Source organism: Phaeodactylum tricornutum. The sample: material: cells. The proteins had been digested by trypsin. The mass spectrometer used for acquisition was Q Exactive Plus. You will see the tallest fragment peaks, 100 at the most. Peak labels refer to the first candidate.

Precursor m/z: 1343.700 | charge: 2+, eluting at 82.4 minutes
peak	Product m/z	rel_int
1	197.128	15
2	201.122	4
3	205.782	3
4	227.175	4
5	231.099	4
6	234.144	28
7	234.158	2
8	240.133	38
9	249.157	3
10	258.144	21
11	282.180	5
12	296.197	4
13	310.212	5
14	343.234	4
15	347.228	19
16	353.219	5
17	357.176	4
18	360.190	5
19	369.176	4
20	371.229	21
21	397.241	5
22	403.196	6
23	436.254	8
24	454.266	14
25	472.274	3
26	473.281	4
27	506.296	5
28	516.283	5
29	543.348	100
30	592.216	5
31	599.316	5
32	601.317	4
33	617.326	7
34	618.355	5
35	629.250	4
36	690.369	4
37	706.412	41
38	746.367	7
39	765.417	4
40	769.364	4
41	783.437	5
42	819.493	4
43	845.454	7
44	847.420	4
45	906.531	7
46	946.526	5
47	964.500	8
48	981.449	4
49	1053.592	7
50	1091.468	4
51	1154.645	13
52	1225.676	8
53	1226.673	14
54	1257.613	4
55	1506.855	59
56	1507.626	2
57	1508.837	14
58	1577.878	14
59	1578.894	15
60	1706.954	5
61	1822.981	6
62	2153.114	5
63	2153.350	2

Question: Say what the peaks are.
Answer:
197.128 int(PV)
201.122 int(SI)
227.175 int(IL)
231.099 int(TE)
234.144 y2
240.133 b3-18
258.144 b3
282.180 int(PAL)
310.212 int(PVI)
343.234 a4
347.228 y3
353.219 b4-18
360.190 int(YPV)
369.176 int(EAPA)
371.229 b4
397.241 int(PVIS)
454.266 int(PALAT)
516.283 b5-18
543.348 y5
617.326 b6-18
706.412 y6
746.367 b7-18
819.493 y7
845.454 y16-17^2
847.420 b8-18
906.531 y8
1053.592 y9
1154.645 y10
1225.676 y11
1506.855 y14
1577.878 y15
1578.894 y15 iso1
1706.954 y16
2153.114 y20

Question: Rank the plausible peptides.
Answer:
#1 GSILYTETDEAPALATFSLYPVISK, almost certain

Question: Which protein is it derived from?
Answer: Uncharacterized protein (PTTT1_LOCUS53239, A0A8J9XD59), residues 74 to 98.